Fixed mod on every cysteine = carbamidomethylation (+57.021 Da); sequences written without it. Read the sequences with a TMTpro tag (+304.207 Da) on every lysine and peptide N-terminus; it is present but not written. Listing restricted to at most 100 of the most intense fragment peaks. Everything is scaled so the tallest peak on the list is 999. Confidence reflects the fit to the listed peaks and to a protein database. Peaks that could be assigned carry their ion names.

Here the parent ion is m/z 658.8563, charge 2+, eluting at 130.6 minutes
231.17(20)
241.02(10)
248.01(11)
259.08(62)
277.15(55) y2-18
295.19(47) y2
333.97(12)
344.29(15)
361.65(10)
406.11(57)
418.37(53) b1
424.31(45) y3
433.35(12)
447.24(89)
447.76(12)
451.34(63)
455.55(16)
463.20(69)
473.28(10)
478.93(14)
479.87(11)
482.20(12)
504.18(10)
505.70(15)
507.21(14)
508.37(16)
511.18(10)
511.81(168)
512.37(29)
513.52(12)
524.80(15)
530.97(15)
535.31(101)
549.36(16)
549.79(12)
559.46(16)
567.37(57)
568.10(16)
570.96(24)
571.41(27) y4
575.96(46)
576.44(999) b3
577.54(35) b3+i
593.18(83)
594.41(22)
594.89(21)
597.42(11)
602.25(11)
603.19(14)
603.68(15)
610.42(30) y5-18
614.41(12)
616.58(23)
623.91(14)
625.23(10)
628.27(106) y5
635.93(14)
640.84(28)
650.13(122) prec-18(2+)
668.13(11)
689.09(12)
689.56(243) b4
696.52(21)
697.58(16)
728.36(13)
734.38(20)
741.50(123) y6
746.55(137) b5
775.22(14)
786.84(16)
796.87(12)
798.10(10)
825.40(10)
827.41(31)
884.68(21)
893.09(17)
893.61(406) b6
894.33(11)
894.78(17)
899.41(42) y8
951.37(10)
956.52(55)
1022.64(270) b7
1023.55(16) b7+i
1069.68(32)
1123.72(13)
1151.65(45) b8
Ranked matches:
#1 LSAIGFEEF (0.99)
Modifications: only the fixed ones | Elemental formula: C56[13C]7H94N10[15N]2O18 | Monoisotopic mass: 1315.6985 Da | Intensity explained: 62% | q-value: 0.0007 | From protein: Interphotoreceptor matrix proteoglycan 1 (Impg1, Q8R1W8) | Location: 782-790 | Protein's organism: Mus musculus | Measured neutral mass: 1315.698 Da | Cleavage: one end was not made by the enzyme | Order not fixed by the main ion series: S2-A3

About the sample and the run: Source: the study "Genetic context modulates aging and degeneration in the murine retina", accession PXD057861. Material from Mus musculus was analysed. Recorded for this sample: material: retina; mixed conditions: nine mouse strains at 4, 12 and 18 months, both sexes, plus pooled carrier channel. The sample was digested using trypsin. For these measurements the instrument was Orbitrap Eclipse and fragmentation was done by CID. Fragment tolerance: 0.5 m/z.